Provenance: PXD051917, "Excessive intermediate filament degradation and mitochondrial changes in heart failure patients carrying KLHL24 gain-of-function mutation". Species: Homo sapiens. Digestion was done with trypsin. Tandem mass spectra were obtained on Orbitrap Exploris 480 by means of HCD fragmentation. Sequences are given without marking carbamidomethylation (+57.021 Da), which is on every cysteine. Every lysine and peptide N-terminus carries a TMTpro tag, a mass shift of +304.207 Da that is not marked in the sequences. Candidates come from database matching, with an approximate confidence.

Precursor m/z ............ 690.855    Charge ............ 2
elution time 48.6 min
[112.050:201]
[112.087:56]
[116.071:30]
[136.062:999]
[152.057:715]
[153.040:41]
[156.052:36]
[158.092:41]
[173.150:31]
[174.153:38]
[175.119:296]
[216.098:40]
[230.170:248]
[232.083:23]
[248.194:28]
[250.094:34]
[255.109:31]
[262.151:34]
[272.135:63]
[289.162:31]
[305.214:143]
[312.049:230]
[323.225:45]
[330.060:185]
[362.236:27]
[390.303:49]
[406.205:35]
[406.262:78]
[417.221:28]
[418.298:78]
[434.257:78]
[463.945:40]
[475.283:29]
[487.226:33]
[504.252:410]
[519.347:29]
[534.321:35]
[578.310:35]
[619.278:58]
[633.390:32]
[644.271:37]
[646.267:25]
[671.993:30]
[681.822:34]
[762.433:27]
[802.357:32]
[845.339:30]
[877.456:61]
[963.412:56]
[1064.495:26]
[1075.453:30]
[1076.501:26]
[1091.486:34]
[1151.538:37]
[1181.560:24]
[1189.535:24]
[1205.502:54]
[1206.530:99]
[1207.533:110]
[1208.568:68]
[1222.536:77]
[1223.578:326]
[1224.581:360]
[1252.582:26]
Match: LTNEDSQNR (secure, 99%)
Modifications: only the fixed ones; Formula: C49[13C]7H94N16[15N]2O22; Monoisotopic mass: 1379.6966 Da; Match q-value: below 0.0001; Protein: Filamin A-interacting protein 1-like (FILIP1L, Q4L180); Protein's organism: Homo sapiens; Order not fixed by the main ion series: none
Peak assignments: 112.09 = Imm-R-NH3, 158.09 = y1-NH3, 175.12 = y1, 272.14 = y2-NH3, 289.16 = y2, 305.21 = whole tag, 390.30 = a1, 417.22 = y3, 418.30 = b1, 487.23 = y4-NH3, 504.25 = y4, 519.35 = b2, 619.28 = y5, 633.39 = b3, 762.43 = b4, 845.34 = y7-NH3, 877.46 = b5, 963.41 = y8